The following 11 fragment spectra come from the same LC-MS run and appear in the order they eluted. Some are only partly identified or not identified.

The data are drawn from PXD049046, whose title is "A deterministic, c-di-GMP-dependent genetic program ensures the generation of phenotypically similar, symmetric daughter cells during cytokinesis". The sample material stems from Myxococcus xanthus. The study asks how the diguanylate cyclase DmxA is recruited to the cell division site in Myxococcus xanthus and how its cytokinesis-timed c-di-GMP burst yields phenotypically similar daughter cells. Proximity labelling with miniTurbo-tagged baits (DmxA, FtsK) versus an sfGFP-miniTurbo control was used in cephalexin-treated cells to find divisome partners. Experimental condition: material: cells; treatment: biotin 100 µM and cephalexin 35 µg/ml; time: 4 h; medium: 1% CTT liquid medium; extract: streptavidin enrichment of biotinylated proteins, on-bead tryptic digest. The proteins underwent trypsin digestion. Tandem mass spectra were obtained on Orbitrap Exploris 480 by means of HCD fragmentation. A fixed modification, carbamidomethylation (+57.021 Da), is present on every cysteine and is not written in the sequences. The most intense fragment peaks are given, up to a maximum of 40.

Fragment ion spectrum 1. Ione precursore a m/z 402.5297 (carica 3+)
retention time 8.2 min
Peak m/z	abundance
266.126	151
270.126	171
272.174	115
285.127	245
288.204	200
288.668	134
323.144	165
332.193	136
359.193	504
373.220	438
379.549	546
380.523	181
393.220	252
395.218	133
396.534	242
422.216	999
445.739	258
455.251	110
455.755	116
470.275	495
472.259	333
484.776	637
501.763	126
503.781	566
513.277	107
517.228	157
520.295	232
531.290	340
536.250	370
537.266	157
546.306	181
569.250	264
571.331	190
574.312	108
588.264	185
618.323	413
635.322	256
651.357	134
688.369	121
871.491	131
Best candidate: DGKSEASENIR [probable, 90%]
Error: -0.9 ppm; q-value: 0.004; Protein's organism: Myxococcus xanthus; Neutral mass: 1204.567 Da
Fragment ions:
y2	288.20
y4	531.29
y5	618.32
b5	517.23
b6	588.26
y4-H2O	513.28
y10-NH3++	537.27

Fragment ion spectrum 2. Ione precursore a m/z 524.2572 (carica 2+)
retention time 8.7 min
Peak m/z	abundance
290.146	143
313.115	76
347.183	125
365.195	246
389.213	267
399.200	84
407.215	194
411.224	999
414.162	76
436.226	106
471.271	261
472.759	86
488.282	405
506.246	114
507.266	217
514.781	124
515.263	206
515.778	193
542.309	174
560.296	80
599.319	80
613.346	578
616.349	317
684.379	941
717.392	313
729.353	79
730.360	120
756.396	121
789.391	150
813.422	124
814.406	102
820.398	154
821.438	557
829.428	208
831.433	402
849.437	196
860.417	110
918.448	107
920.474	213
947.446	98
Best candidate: DTNTQVVDR [secure, 99%]
Error: +0.6 ppm; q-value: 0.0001; Protein's organism: Myxococcus xanthus; Neutral mass: 1046.500 Da
Fragment ions:
y2	290.15
y3	389.21
y4	488.28
y5	616.35
y6	717.39
y7	831.43
y5-NH3	599.32
y7-H2O	813.42
y7-NH3	814.41
y7-H2O++	407.22
b3-H2O	313.12
b4-H2O	414.16
Apparently also in the isolation window: NLHAAAPAGAR [z=2] - b3 365.20, y5 471.27, b5 507.27, y6 542.31, y7 613.35, y8 684.38, y9 821.44

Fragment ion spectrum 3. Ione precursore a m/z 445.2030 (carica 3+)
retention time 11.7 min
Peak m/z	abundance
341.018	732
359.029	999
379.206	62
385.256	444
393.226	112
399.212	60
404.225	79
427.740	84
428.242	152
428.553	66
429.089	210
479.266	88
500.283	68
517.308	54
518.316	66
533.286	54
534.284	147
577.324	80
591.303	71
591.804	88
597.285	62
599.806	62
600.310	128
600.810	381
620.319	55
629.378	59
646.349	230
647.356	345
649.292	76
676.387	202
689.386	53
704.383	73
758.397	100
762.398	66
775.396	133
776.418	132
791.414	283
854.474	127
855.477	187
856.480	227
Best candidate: AEHGPSASGM(+15.99)AFR [uncertain, 60%]
Neutral mass: 1332.587 Da
Fragment ions:
y3	393.23
y5	597.29
y5-CH4SO	533.29
y6-CH4SO	620.32

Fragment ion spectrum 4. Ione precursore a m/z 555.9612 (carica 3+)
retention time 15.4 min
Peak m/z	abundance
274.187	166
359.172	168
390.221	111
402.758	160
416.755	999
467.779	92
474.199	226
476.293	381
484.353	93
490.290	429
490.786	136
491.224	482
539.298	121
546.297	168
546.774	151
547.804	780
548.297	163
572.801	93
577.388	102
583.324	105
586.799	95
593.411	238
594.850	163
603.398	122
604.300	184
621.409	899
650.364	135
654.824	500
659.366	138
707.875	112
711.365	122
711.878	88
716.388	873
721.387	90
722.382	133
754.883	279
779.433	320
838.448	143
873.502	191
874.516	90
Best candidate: SFNEGRPVPVEGHLK [probable, 90%]
Error: -1.0 ppm; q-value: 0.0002; Protein's organism: Myxococcus xanthus; Neutral mass: 1664.862 Da
Fragment ions:
y5	583.32
y7	779.43
y7++	390.22
y11++	594.85
y12++	659.37
y13++	716.39
y12-H2O++	650.36
y13-NH3++	707.88

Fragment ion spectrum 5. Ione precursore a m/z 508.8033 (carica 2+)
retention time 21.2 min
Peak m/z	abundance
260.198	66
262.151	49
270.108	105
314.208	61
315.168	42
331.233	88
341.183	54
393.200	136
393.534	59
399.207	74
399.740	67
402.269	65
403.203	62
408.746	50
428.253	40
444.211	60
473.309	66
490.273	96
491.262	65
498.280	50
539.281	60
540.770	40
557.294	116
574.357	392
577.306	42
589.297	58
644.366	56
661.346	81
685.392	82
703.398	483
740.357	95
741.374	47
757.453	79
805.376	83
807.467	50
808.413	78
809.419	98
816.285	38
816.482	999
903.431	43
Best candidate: SILETAAAIK [secure, 99%]
Error: +0.7 ppm; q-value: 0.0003; Protein's organism: Myxococcus xanthus; Neutral mass: 1015.592 Da
Fragment ions:
y2	260.20
y3	331.23
y4	402.27
y5	473.31
y6	574.36
y7	703.40
y8	816.48
y8++	408.75
b3	314.21
y7-H2O	685.39
y8-H2O++	399.74
internal-TAAA	315.17

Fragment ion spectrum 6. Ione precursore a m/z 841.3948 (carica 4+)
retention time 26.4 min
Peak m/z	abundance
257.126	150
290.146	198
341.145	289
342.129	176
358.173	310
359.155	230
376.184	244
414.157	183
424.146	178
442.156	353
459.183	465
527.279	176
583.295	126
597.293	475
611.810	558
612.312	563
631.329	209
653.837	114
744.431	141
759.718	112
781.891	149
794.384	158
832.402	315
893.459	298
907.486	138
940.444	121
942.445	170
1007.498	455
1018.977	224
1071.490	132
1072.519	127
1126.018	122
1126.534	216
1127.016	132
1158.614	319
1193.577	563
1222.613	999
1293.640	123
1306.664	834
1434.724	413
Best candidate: LALQSAGMNPEDVGYINAHGTSTPFNDANETK [uncertain, 60%]
Neutral mass: 3361.550 Da
Fragment ions:
y19++	1018.98
y21++	1126.02

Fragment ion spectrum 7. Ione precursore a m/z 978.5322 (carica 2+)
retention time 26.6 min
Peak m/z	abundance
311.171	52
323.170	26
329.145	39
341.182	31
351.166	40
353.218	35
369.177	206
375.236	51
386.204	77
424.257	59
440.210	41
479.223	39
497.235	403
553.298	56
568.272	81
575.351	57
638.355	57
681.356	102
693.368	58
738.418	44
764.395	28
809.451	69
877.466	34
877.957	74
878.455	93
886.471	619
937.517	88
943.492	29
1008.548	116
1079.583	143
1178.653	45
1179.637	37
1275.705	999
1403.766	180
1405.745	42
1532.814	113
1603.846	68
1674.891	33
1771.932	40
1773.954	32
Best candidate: AIPAAEQPVAAQAYSLSLR [secure, 99%]
Error: +1.1 ppm; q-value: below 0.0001; Neutral mass: 1955.050 Da
Fragment ions:
y3	375.24
y5	575.35
y6	738.42
y7	809.45
y8	937.52
y9	1008.55
y10	1079.58
y11	1178.65
y12	1275.71
y12++	638.36
y13	1403.77
y14	1532.81
y15	1603.85
y16	1674.89
y17	1771.93
y17++	886.47
b4	353.22
b5	424.26
b6	553.30
b7	681.36
y17-NH3++	877.96
internal-AEQ	329.15
internal-PAAE	369.18
internal-PAAEQ	497.24
y17-NH3++ iso1	878.46

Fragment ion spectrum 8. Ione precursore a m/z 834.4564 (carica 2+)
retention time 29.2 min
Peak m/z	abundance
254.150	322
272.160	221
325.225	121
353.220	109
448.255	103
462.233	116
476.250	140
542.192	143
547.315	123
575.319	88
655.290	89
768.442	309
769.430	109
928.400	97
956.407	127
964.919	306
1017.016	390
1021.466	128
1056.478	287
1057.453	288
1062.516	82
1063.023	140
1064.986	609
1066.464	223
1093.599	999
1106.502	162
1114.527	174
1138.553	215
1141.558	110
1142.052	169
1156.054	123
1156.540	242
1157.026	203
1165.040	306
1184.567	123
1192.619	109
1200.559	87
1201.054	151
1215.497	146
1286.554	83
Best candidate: LGAAYVPLDPLNPATR [uncertain, 60%]
Neutral mass: 1666.898 Da
Fragment ions:
y7	768.44
y10	1093.60
b5	476.25
b6	575.32
a5	448.26

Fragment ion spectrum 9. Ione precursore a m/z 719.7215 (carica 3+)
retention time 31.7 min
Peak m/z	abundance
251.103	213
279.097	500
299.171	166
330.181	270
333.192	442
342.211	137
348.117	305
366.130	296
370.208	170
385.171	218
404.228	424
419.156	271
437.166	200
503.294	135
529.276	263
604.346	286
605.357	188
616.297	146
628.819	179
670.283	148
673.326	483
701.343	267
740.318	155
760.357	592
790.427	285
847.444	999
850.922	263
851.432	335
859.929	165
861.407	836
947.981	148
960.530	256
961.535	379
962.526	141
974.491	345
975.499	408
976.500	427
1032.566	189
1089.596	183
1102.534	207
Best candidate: GVAAALTGTTLVQLTSGSPADAR [probable, 90%]
Error: -0.5 ppm; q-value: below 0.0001; Protein's organism: Myxococcus xanthus; Neutral mass: 2156.143 Da
Fragment ions:
y5	529.28
y7	673.33
y8	760.36
y9	861.41
y10	974.49
b4	299.17
b5	370.21
a5	342.21
y10 iso1	975.50
y10 iso2	976.50
Apparently also in the isolation window: YDSAPATDGSGTALGWTVAWK [z=3] - b2 279.10, y2 333.19, b3 366.13, y3 404.23, b4 437.17, y4 503.29, y5 604.35, y6 790.43, y7 847.44, y8 960.53

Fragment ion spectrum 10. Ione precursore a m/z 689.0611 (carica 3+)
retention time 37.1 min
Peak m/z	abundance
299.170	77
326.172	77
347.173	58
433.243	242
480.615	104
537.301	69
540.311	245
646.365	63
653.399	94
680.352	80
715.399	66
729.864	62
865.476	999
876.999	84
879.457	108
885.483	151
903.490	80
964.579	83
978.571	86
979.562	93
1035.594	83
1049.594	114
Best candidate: VAQFVTGLSIALPDIPAAGPK [probable, 90%]
Error: -0.2 ppm; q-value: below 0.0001; Neutral mass: 2064.161 Da
Fragment ions:
y6	540.31
y7	653.40
y9	865.48
y9++	433.24
y10	978.57
y11	1049.59
b3	299.17
b6	646.37
b9	903.49
b9-H2O	885.48
internal-LPD	326.17
internal-AQF	347.17

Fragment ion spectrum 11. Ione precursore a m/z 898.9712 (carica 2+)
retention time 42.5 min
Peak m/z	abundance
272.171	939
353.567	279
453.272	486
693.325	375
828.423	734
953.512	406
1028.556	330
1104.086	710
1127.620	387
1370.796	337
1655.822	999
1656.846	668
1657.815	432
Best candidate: ENIEAIVQAVLETDPR [uncertain, 60%]
Neutral mass: 1795.928 Da
Fragment ions:
y2	272.17
y9	1028.56
y10	1127.62